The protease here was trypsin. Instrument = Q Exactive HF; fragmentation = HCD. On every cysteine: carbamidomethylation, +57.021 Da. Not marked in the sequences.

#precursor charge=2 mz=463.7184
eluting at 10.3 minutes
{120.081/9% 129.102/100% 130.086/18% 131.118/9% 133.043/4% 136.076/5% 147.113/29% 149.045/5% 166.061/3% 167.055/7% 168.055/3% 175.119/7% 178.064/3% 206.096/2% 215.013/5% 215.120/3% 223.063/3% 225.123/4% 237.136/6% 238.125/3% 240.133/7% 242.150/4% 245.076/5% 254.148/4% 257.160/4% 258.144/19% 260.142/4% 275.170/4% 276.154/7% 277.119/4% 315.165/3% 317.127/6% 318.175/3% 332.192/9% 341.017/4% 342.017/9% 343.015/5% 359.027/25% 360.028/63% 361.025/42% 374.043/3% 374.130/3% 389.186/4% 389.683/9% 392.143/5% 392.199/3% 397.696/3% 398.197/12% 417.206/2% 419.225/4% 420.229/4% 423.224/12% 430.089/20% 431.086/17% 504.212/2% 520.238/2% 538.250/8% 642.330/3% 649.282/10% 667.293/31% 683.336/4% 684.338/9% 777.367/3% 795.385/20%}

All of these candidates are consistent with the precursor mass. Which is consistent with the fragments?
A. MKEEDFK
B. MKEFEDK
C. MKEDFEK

MKEDFEK, candidate C. Matched b and y ions per candidate: 8 for A, 7 for B and 10 for C.

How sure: 99%
Interpreted peaks: y1 at 147.11; y2 at 276.15; y3 at 423.22; y4 at 538.25; y5 at 667.29; y6 at 795.39; y6(2+) at 398.20; b2 at 260.14; b3 at 389.19; b4 at 504.21; y1-H2O at 129.10; y1-NH3 at 130.09; y2-H2O at 258.14; y4-H2O at 520.24; y5-H2O at 649.28; y6-NH3(2+) at 389.68; int EDF at 392.14; F immonium at 120.08